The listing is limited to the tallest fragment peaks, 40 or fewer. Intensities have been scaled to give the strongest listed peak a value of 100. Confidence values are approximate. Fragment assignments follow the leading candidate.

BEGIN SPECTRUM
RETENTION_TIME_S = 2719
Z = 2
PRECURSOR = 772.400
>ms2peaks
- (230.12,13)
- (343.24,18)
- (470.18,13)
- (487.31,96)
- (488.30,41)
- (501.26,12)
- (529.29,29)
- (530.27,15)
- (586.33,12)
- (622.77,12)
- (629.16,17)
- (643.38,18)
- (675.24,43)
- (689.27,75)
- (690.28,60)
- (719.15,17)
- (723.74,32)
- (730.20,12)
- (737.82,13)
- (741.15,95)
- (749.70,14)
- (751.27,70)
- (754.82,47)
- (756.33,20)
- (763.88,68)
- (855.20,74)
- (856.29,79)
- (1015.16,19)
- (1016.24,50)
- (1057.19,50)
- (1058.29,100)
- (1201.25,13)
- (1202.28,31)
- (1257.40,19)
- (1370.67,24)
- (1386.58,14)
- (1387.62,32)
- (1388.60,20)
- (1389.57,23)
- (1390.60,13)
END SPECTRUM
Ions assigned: {"343.24": "b1", "470.18": "y4-NH3", "487.31": "y4", "488.30": "y4 iso1", "501.26": "a3", "529.29": "b3", "586.33": "b4", "643.38": "b5", "689.27": "y6", "855.20": "b7", "1015.16": "y10", "1057.19": "b9", "1201.25": "y12"}
Candidate sequences:
* (tmt)-LGEGGPDSDQAIR (almost certain)
Molecular formula: C61[13C]4H107N18[15N]O24; Calculated mass: 1542.7841 Da; Explained intensity: 33%; From protein: Protein FAM234A (FAM234A, Q9H0X4); Protein's organism: Homo sapiens; Precursor neutral mass: 1542.785 Da; Residues the ladder does not order: G2-E3, P6-D7, S8-D9, Q10-R13

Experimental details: Biological source: Homo sapiens. The sample: run type: fraction series; material: hiPSC-derived pancreatic endocrine cells and adult pancreatic islets (mixed in TMT pool); extract: basic pH reversed-phase peptide fraction. Digestion protease: trypsin. Fragmentation by CID; spectra measured on Orbitrap Fusion. Expect fragment mass errors of up to 0.5 m/z.